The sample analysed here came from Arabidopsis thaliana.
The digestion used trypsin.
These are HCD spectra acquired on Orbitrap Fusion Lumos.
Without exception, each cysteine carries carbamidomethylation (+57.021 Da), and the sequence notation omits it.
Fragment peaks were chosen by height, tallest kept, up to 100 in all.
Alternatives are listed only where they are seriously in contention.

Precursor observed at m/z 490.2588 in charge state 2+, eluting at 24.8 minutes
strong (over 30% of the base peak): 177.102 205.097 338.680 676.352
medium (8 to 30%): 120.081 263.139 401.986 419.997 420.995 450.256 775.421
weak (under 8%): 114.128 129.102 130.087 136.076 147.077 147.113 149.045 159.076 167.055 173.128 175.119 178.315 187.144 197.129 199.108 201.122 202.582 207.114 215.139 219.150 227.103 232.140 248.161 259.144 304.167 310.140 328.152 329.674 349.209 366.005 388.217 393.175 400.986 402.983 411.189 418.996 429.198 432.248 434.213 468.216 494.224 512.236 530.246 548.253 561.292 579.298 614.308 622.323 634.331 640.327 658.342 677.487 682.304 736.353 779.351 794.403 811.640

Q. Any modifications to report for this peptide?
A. Nope.

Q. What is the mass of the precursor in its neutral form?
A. It comes to 978.503 Da, via (m/z − 1.00728) × 2.

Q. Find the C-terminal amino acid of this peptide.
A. Lysine, K.

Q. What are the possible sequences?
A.
1. GFVPETTTK	almost certain, 99%

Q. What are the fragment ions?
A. [(120.081, "imm(F)"), (129.102, "y1-H2O+"), (130.087, "y1-NH3+"), (147.113, "y1+"), (177.102, "a2+"), (197.129, "internal-VP"), (199.108, "internal-PE-CO"), (205.097, "b2+"), (227.103, "internal-PE"), (248.161, "y2+"), (304.167, "b3+"), (310.140, "internal-PET-H2O"), (328.152, "internal-PET"), (329.674, "y6-H2O++"), (338.680, "y6++"), (349.209, "y3+"), (388.217, "y7++"), (429.198, "internal-PETT"), (432.248, "y4-H2O+"), (450.256, "y4+"), (530.246, "internal-PETTT"), (561.292, "y5-H2O+"), (579.298, "y5+"), (658.342, "y6-H2O+"), (676.352, "y6+"), (775.421, "y7+")]

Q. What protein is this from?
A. Uncharacterized protein (AN1_LOCUS2794, A0A654EP11), residues 59 to 67; it is shared, with other genes numbering 3.

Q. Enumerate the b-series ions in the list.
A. b2 and b3.

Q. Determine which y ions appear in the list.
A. y1, y2, y3, y4, y5, y6 and y7.